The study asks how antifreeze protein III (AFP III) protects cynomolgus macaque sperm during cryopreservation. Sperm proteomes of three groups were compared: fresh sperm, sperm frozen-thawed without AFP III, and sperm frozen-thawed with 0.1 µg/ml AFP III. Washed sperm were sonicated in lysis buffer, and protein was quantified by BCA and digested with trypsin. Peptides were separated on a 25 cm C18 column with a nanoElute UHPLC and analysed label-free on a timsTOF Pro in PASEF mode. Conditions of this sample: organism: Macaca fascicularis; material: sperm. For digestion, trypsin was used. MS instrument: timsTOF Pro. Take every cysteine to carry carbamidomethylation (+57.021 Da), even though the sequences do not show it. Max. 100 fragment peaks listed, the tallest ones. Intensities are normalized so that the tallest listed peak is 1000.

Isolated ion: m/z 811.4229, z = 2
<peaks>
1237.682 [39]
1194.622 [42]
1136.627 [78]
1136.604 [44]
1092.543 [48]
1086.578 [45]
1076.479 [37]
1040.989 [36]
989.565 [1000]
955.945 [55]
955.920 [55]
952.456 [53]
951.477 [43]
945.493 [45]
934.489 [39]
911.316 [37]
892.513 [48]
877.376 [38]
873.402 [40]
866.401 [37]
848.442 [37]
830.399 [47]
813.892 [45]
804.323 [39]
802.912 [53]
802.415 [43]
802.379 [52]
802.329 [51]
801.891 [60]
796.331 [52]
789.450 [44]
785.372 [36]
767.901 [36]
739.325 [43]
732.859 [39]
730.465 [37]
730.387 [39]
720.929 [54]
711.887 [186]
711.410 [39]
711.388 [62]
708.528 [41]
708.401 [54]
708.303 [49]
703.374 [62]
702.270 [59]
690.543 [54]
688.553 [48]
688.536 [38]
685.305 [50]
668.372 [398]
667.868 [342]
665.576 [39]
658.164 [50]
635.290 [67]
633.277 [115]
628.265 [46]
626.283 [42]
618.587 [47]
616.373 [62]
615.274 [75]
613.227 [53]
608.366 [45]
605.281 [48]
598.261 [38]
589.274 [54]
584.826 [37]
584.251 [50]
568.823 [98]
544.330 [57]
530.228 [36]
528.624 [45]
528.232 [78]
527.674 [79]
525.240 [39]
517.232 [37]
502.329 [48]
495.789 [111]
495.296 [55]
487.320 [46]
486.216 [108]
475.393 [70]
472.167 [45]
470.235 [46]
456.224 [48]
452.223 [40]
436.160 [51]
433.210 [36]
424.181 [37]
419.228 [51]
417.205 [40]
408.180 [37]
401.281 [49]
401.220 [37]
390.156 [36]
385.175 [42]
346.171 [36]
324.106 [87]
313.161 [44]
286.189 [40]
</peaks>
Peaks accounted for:
ion	m/z
PTF internal	346.171
b4	385.175
y3	401.281
b5	486.216
y8²⁺	495.296
y4	502.329
y9²⁺	568.823
b6-H2O	615.274
y5	616.373
b6	633.277
y11²⁺	667.868
y11²⁺ M+1	668.372
y12²⁺	711.388
precursor-H2O²⁺	802.415
precursor-NH3²⁺	802.912
y7	892.513
y8	989.565
y9	1136.627
y10	1237.682
First choice: AESPTFPYLNTLLR, confident
Molecular formula: C75H116N18O22 | Theoretical neutral mass: 1620.8512 Da | Explained intensity: 41% | Bonds covered: 9 of 13